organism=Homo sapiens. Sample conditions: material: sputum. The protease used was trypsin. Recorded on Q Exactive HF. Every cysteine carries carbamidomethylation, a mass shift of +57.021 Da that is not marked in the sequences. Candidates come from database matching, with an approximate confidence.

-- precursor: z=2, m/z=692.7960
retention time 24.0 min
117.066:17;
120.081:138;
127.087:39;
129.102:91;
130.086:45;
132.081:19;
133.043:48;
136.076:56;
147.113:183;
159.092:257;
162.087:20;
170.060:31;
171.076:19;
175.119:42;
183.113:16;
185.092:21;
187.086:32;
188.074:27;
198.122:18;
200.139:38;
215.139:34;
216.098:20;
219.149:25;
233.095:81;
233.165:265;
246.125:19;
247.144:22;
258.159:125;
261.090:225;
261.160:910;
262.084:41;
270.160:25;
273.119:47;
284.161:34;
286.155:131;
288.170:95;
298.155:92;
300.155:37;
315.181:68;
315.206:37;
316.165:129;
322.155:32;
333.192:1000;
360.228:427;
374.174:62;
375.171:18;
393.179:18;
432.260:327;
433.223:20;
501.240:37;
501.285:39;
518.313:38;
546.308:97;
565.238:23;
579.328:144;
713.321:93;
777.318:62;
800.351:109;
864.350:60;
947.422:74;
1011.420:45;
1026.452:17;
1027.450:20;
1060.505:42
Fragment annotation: 175.119 is y1 +R; 322.155 is y2 +M(+15.99); 565.238 is y4 +QD; 777.318 is y6 +PD; 864.350 is y7 +S; 1011.420 is y8 +F; 261.090 is b2 +ME; 374.174 is b3 +L; 501.240 is y4-CH4SO; 713.321 is y6-CH4SO; 800.351 is y7-CH4SO; 947.422 is y8-CH4SO; 1060.505 is y9-CH4SO; 233.095 is a2; 120.081 is imm(F)
Proposed sequence: MELFSPDQDM(+15.99)R, probability 90%
Formula: C57H89N15O21S2
Theoretical neutral mass: 1383.5799 Da
Intensity explained: 18%
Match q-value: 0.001
Protein match: Uteroglobin (SCGB1A1, P11684)
Protein positions: 46-56
Protein's organism: Homo sapiens
Neutral mass: 1383.577 Da
Stretches of unproven order: M1-E2, P6-D7, Q8-D9